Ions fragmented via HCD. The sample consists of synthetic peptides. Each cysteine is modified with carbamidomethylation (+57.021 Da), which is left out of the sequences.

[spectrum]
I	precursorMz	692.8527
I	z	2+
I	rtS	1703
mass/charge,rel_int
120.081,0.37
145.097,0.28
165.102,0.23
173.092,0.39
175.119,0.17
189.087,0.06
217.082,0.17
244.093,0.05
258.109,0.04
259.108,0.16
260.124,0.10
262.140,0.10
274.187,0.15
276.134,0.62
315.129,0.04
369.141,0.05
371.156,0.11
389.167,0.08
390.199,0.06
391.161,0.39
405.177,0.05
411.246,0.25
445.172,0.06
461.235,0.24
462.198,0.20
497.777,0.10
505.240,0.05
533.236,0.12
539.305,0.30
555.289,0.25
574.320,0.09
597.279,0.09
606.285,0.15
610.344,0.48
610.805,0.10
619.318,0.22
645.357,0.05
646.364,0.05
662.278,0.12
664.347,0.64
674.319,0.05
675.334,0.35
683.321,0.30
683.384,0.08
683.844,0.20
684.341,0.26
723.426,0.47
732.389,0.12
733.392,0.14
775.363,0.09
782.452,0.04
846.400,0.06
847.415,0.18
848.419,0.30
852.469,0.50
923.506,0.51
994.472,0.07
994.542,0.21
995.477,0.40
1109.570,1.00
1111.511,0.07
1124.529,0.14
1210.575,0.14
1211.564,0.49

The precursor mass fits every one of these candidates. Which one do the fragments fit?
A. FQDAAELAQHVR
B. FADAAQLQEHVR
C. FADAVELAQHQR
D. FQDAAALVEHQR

Candidate A, FQDAAELAQHVR. Matched b and y ions per candidate: 22 for A, 7 for B, 4 for C and 13 for D.

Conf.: confident
What each peak is:
* 120.081 = immonium F
* 175.119 = y1
* 244.093 = int(QD)
* 258.109 = int(DAA)
* 259.108 = b2-NH3
* 274.187 = y2
* 276.134 = b2
* 315.129 = int(QDA)
* 391.161 = b3
* 411.246 = y3
* 445.172 = b4-NH3
* 462.198 = b4
* 497.777 = y9++
* 505.240 = a5
* 533.236 = b5
* 539.305 = y4
* 555.289 = y10++
* 597.279 = b11-NH3++
* 610.344 = y5
* 610.805 = y11-NH3++
* 619.318 = y11++
* 662.278 = b6
* 683.844 = prec-H2O++
* 684.341 = prec-NH3++
* 723.426 = y6
* 775.363 = b7
* 846.400 = b8
* 852.469 = y7
* 923.506 = y8
* 994.542 = y9
* 1109.570 = y10
* 1111.511 = b10
* 1210.575 = b11